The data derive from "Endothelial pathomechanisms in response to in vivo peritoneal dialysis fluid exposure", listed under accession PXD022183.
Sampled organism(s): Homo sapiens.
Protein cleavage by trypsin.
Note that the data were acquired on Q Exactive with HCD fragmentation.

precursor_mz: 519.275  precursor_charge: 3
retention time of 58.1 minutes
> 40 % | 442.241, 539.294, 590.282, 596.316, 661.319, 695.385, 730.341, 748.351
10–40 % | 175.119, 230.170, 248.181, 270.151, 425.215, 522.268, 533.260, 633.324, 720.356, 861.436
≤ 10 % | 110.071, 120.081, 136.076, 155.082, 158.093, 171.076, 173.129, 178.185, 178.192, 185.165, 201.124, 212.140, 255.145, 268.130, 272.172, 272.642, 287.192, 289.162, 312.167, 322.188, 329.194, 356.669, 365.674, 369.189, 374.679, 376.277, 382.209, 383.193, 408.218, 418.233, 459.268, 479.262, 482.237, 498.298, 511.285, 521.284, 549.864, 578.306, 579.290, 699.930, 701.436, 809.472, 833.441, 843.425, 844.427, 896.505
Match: [TMT6plex]-GMDGASIVGPP[Oxidation]GPR - 90%
Modifications: a TMT 6/10/11-plex tag on the N-terminus and oxidation on P11
Elemental formula: C63[13C]4H111N18[15N]O21S
Theoretical neutral mass: 1554.8027 Da
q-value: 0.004
Taxon: Homo sapiens
Measured neutral mass: 1554.803 Da
Residues whose order the peaks leave open: none
Peak annotations:
internal-GP	155.08
y1-17	158.09
internal-P[Oxidation]G	171.08
internal-SI-28	173.13
y1	175.12
internal-SI	201.12
tag ion	230.17
y2-17	255.15
internal-GPP[Oxidation]	268.13
y5^2+	270.15
y2	272.17
b1	287.19
y3-17	312.17
y3	329.19
b2	418.23
y4-17	425.22
y4	442.24
y5-17	522.27
b3	533.26
y5	539.29
y6-17	579.29
b4	590.28
y6	596.32
a5	633.32
b5	661.32
y7	695.39
a6	720.36
b6-18	730.34
b6	748.35
a7	833.44
b7-18	843.43
b7-18 M+1	844.43
b7	861.44